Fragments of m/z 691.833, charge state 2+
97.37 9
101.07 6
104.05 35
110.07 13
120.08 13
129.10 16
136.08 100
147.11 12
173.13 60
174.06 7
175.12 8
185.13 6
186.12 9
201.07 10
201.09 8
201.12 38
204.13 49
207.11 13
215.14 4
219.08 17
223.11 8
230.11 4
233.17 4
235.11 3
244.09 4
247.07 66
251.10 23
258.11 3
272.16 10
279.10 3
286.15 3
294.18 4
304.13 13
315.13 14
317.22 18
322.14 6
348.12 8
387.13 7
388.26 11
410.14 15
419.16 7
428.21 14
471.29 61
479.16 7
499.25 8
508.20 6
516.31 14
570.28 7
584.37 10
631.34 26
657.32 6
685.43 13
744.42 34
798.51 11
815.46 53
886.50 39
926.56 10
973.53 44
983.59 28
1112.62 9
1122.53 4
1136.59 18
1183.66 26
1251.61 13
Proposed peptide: MDYSAALDQAIGK (confidence 99%)
PTMs: none | Chemical formula: C59H95N15O21S | Theoretical neutral mass: 1381.6548 Da | Intensity explained: 62% | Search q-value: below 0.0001 | Organism: Paracoccus denitrificans | Precursor neutral mass: 1381.651 Da | Residues the ladder does not order: none
Fragment assignments: y1 = 147.11, y2 = 204.13, y3 = 317.22, y4 = 388.26, y5 = 516.31, y6 = 631.34, y7 = 744.42, y8 = 815.46, y9 = 886.50, y10 = 973.53, y11 = 1136.59, y12 = 1251.61, b2 = 247.07, b3 = 410.14, y1-H2O = 129.10, y2-H2O = 186.12, b4-H2O = 479.16, a2 = 219.08, internal-AL = 185.13, internal-YS-CO = 223.11, internal-SAA = 230.11, internal-DQ = 244.09, internal-YS = 251.10, internal-DY = 279.10, internal-YSA-H2O = 304.13, internal-DQA = 315.13, internal-YSA = 322.14, internal-ALDQ = 428.21, Imm-Q = 101.07, Imm-M = 104.05, Imm-Y = 136.08
Another precursor seems to contribute: TVAEGGALTLPGIGK (2+, m/z 692.39): b2 = 201.12, b3 = 272.16, y5 = 471.29, y6 = 584.37, y7 = 685.43, y8 = 798.51, y10 = 926.56, y11 = 983.59, y12 = 1112.62, y13 = 1183.66

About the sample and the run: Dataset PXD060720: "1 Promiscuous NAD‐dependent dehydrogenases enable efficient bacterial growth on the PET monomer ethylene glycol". The sample is from Paracoccus denitrificans SD1. Cleaved with trypsin. The spectra come from Orbitrap Exploris 480, and fragmentation was by HCD.